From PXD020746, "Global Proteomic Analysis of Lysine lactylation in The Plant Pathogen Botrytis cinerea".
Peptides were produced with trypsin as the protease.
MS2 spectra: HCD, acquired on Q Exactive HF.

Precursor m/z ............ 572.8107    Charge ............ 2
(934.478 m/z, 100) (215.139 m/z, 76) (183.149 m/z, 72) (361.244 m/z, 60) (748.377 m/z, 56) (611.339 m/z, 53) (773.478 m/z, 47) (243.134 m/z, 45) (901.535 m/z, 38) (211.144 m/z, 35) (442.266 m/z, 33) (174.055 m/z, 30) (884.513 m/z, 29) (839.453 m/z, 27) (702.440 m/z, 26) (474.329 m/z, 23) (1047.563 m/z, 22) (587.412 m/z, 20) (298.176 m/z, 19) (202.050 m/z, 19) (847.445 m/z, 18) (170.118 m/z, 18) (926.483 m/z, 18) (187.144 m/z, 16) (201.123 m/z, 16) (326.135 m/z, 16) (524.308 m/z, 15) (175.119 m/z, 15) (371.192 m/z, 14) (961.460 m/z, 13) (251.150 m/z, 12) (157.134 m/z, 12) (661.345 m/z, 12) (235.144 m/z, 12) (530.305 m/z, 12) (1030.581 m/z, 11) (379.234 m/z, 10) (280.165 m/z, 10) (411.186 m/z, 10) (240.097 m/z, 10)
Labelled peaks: y1 +R = 175.119; y5 = 530.305; y6 +M = 661.345; y7 +S = 748.377; y8 +V = 847.445; y9 +S = 934.478; y10 +L = 1047.563; b2 +PL = 211.144; b3 +S = 298.176; b3-H2O = 280.165; b4-H2O = 379.234; a2 = 183.149
Candidate: PLSVSMGNAIR
Probability correct: 99%
Modified residues: none | Elemental formula: C48H85N15O15S | Share of listed intensity explained: 35% | Backbone bonds with an ion: 7 of 10 | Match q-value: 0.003 | Order not fixed by the main ion series: G7-I10